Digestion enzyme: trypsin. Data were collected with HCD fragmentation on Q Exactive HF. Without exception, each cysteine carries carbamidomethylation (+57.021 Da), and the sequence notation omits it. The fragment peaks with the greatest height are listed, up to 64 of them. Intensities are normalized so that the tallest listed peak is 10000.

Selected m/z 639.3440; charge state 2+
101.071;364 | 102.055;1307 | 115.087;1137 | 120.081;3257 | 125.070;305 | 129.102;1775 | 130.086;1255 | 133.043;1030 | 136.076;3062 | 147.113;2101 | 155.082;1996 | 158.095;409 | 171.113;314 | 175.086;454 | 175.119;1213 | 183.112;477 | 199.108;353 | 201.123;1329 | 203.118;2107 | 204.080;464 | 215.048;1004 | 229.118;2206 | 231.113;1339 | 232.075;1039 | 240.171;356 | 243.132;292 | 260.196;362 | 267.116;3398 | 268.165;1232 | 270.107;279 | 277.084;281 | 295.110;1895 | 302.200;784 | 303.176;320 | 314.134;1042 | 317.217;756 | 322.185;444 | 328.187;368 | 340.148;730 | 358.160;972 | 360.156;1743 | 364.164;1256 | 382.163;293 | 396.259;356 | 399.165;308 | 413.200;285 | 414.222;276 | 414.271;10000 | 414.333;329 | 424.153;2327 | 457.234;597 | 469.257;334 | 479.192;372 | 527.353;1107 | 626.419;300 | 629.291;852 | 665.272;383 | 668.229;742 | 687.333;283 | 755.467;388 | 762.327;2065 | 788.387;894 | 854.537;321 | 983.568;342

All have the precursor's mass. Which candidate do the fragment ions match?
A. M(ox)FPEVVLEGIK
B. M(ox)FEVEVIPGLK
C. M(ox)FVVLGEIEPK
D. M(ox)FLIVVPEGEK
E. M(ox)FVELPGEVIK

B, sequence M(ox)FEVEVIPGLK.

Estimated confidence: 0.99
Assignments:
147.113: y1 +K
260.196: y2 +L
317.217: y3 +G
414.271: y4 +P
527.353: y5 +I
626.419: y6 +V
755.467: y7 +E
854.537: y8 +V
983.568: y9 +E
295.110: b2 +M(ox)F
424.153: b3 +E
129.102: y1-H2O
130.086: y1-NH3
396.259: y4-H2O
231.113: b2-CH4SO
360.156: b3-CH4SO
687.333: b6-CH4SO
267.116: a2
268.165: internal IPG
328.187: internal VEV
340.148: internal EVE-H2O
358.160: internal EVE
102.055: imm(E)
120.081: imm(F)